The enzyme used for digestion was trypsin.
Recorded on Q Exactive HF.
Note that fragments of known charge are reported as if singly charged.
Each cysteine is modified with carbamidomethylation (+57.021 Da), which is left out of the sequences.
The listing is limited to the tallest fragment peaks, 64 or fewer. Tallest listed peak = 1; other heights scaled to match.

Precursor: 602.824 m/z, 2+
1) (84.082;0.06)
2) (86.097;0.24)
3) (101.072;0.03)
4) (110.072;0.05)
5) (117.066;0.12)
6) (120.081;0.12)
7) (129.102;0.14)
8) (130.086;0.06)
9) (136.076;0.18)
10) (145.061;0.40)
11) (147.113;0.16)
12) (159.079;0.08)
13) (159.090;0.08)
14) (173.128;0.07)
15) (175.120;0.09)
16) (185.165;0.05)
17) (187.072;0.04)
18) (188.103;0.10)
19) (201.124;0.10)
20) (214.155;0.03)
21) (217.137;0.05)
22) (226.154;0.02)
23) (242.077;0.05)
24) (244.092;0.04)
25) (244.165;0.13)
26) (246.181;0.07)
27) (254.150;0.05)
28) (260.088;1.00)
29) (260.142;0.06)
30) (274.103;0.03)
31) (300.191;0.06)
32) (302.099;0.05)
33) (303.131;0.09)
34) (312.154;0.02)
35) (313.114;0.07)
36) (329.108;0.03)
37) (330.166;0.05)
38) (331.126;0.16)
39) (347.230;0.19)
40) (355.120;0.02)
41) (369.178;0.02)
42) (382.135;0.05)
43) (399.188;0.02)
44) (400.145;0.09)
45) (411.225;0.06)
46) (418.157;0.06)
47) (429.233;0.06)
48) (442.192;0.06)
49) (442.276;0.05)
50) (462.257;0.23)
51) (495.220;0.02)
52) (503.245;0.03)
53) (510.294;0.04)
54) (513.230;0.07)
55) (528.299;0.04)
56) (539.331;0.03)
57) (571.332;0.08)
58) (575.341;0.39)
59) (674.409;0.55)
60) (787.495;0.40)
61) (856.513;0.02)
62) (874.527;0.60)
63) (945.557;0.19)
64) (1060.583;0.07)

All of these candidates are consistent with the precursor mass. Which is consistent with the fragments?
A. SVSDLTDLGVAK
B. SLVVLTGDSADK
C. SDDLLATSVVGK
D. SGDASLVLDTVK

Answer: D (SGDASLVLDTVK). Matched b and y fragment ions: 1 for A, 3 for B, 1 for C and 14 for D.

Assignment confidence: 99%
What each peak is: 84.082 (imm K-NH3), 86.097 (imm L/I), 117.066 (a2+), 129.102 (y1-H2O+), 130.086 (y1-NH3+), 145.061 (b2+), 147.113 (y1+), 173.128 (internal SL-CO), 187.072 (internal DA), 201.124 (internal SL), 242.077 (b3-H2O+), 244.092 (internal GDA), 246.181 (y2+), 260.088 (b3+), 274.103 (internal DAS), 300.191 (internal SLV), 303.131 (a4+), 312.154 (internal LDT-H2O), 313.114 (b4-H2O+), 330.166 (internal LDT), 331.126 (b4+), 347.230 (y3+), 400.145 (b5-H2O+), 418.157 (b5+), 429.233 (internal VLDT), 462.257 (y4+), 513.230 (b6-H2O+), 575.341 (y5+), 674.409 (y6+), 787.495 (y7+), 856.513 (y8-H2O+), 874.527 (y8+), 945.557 (y9+), 1060.583 (y10+)